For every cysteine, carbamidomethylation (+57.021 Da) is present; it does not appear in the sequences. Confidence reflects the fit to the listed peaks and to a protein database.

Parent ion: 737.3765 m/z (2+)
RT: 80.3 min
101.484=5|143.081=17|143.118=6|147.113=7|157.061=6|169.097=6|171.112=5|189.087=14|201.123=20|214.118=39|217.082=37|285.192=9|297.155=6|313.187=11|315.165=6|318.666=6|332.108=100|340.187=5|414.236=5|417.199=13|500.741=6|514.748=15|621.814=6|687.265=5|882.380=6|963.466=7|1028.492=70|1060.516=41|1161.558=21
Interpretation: AAAVTPLESESAAEK
Est. probability: 90%
Modifications: none
Theoretical neutral mass: 1472.7359 Da
Intensity explained: 34%
From protein: Uncharacterized protein (LOC112290493, A9TG04)
Residues: 580-594
Taxon: Physcomitrium patens
Assignments: 147.113 [y1+] | 963.466 [y9+] | 1060.516 [y10+] | 1161.558 [y11+] | 143.081 [b2+] | 214.118 [b3+] | 313.187 [b4+] | 414.236 [b5+] | 621.814 [y12-H2O++] | 285.192 [a4+] | 340.187 [PLE internal]

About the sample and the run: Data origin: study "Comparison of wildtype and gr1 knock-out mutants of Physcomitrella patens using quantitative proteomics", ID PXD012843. This sample is of Physcomitrium patens origin. Experimental condition: material: protonema; treatment: low light; mixed genotypes: wild type background (plastid roGFP2 sensor line) and gr1 knockout. Digestion protease: trypsin. The instrument was Q Exactive, and the fragmentation method was HCD.